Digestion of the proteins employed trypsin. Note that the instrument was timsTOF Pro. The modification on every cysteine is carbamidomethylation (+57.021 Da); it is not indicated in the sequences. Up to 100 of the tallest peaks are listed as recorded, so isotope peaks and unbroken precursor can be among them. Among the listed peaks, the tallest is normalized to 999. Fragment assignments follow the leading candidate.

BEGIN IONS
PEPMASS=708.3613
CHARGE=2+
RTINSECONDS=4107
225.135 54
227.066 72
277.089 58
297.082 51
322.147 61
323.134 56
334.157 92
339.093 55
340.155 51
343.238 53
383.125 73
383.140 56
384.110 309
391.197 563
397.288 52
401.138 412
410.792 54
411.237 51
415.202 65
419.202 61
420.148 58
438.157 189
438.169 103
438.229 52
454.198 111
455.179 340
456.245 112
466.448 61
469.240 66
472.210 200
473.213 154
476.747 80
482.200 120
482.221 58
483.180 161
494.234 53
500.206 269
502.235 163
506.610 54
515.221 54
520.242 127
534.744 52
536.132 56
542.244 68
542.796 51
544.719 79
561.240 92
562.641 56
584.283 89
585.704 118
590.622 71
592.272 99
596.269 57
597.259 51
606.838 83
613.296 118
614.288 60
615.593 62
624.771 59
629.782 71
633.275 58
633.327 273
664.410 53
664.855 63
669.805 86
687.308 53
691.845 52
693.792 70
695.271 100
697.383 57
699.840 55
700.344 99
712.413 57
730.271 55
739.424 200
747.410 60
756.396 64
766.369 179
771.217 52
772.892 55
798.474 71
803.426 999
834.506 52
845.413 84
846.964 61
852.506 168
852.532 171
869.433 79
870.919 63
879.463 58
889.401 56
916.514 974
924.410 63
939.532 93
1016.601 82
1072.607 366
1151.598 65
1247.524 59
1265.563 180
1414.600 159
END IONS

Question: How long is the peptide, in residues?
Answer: Its length is 13 residues.

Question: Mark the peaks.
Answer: y3 = 391.197 | y4 = 520.242 | y5 = 633.327 | y7 = 803.426 | y8 = 916.514 | y10 = 1072.607 | b4 = 401.138 | b5 = 500.206 | b6 = 613.296 | y4-CH4SO = 456.245 | y4-H2O = 502.235 | b4-H2O = 383.125 | b4-NH3 = 384.110 | b5-H2O = 482.200 | b5-NH3 = 483.180 | b6-NH3 = 596.269 | b8-NH3 = 766.369 | b9-NH3 = 879.463 | a5 = 472.210 | precursor-NH3++ = 699.840

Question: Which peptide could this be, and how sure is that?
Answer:
* DNNGVIGLLEPM[Oxidation]K | 0.99